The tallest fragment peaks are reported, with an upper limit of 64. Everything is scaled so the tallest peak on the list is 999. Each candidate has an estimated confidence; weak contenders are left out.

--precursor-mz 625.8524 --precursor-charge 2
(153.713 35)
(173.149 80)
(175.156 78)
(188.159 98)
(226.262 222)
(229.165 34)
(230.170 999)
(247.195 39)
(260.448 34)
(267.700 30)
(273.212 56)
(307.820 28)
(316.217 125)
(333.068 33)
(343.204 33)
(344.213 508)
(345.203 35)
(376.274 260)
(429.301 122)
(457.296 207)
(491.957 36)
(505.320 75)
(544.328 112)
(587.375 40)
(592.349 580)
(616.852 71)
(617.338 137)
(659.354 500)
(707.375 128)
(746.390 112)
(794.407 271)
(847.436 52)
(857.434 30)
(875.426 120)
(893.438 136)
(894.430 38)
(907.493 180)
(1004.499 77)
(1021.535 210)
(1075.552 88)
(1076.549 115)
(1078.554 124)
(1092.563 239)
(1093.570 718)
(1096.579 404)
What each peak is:
ion	m/z
y1+	376.274
y2+	505.320
y3+	592.349
y4+	707.375
y5+	794.407
y6+	907.493
b1+	344.213
b2+	457.296
b3+	544.328
b4+	659.354
b5+	746.390
b6+	875.426
a1+	316.217
a2+	429.301
a6+	847.436
parent-H2O++	616.852
parent-NH3++	617.338
intact tag	230.170
First choice: [+229.1629]-NLSDSEK[+229.1629]
Confidence in the match: almost certain, 99%
Chemical formula: C47[13C]8H93N11[15N]2O19 | Mass error: -1.4 ppm | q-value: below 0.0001 | From protein: Transcription factor A, mitochondrial (TFAM, Q00059) | Order not fixed by the main ion series: none

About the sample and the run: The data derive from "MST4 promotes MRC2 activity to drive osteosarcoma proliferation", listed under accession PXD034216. The sample is from Homo sapiens. Recorded for this sample: strain: SaOS-2; material: osteosarcoma cells; tmt mix: MST4 overexpression and empty vector control, three replicates each. Proteolytic enzyme: trypsin. Spectra were recorded on Orbitrap Fusion using HCD fragmentation.